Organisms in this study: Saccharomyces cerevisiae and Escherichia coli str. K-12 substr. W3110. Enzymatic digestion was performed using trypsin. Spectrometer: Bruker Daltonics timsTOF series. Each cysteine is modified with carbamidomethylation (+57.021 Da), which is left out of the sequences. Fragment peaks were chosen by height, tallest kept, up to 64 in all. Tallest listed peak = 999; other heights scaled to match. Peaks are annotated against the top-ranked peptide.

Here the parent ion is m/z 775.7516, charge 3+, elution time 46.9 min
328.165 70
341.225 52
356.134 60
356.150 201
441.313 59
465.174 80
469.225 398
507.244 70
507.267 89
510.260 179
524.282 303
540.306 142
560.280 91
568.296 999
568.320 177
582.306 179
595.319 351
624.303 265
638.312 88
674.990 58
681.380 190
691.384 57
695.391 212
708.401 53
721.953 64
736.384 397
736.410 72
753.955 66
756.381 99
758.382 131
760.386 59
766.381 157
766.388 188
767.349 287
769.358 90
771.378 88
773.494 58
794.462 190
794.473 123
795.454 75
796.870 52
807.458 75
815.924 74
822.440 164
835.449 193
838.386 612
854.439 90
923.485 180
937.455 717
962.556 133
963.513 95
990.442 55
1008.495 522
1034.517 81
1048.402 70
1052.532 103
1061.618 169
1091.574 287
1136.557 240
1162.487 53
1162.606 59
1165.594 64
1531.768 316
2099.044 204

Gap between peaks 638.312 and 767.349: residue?
Delta = 129.037; match: glutamate (E) (residue mass 129.043).

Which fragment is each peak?
469.225 internal IPEE; 510.260 y4; 524.282 internal PAVQQ; 560.280 y10-NH3^2+; 568.296 internal PEELV; 582.306 b5; 595.319 internal PAVQQA; 624.303 y11-NH3^2+; 638.312 y5; 695.391 b6; 766.388 y14^2+; 767.349 y6; 794.462 b7; 815.924 y15^2+; 838.386 y7; 937.455 y8; 962.556 b9; 1008.495 y9; 1061.618 b10; 1136.557 y10; 1531.768 y14; 2099.044 y19

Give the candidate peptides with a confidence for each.
LIPEELVPAVQQAVAEQYEAK - almost certain